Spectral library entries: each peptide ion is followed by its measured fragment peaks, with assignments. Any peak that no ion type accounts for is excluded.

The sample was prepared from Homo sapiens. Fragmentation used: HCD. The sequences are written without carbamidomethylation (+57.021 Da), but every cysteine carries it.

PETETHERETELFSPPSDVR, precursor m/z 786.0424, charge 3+
{1600.7091, 7} "b13 13C"
{1599.7102, 5} "b13"
{1452.6707, 6} "b12"
{1339.5806, 6} "b11"
{1130.0228, 8} "y19(2+)"
{1066.0140, 39} "y18(2+) 13C"
{1065.5167, 27} "y18(2+)"
{1041.9703, 6} "b18(2+)"
{1033.4701, 5} "b18-17(2+)"
{1017.5467, 12} "y9"
{1014.9791, 9} "y17(2+)"
{950.4682, 10} "y16(2+)"
{904.4551, 32} "y8"
{899.9339, 6} "y15(2+)"
{844.3882, 31} "b14(2+) 13C"
{843.8885, 25} "b14(2+)"
{834.8803, 12} "b14-18(2+)"
{800.3680, 24} "b13(2+)"
{780.0398, 15} "parent-18(3+)"
{767.8892, 7} "y13(2+) 13C2"
{767.3835, 5} "y13(2+) 13C"
{766.8839, 3} "y13(2+)"
{757.3859, 51} "y7"
{726.8362, 39} "b12(2+)"
{670.7903, 25} "b11(2+) 13C"
{670.3514, 51} "y6"
{670.2861, 18} "b11(2+)"
{661.2863, 7} "b11-18(2+)"
{605.7698, 7} "b10(2+)"
{573.3005, 21} "y5"
{457.1917, 5} "b4"
{397.1728, 23} "PPSD internal"
{335.6804, 26} "y6(2+)"
{328.1512, 7} "b3"
{310.1409, 6} "b3-18"
{274.1882, 100} "y2"
{227.1035, 24} "b2"
{199.1086, 21} "a2"
{175.1204, 10} "y1"
{120.0814, 11} "immonium F"
Posterior probability: 99%

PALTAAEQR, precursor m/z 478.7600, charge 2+
{859.4589, 65} "y8"
{788.4222, 100} "y7"
{770.4146, 4} "y7-18"
{675.3404, 95} "y6"
{657.3236, 3} "y6-18"
{574.2927, 48} "y5"
{503.2544, 22} "y4"
{469.7522, 3} "parent-18(2+)"
{436.2528, 2} "b5-18"
{432.2178, 3} "y3"
{383.2282, 2} "b4"
{365.2178, 4} "b4-18"
{303.1768, 24} "y2"
{286.1494, 4} "y2-17"
{285.1641, 2} "y2-18"
{282.1800, 26} "b3"
{215.1380, 4} "LT internal"
{187.1433, 3} "LT-28 internal"
{185.1280, 2} "AL internal"
{175.1185, 9} "y1"
{169.0967, 100} "b2"
{157.1338, 2} "AL-28 internal"
{141.1018, 56} "a2"
Posterior probability: 99%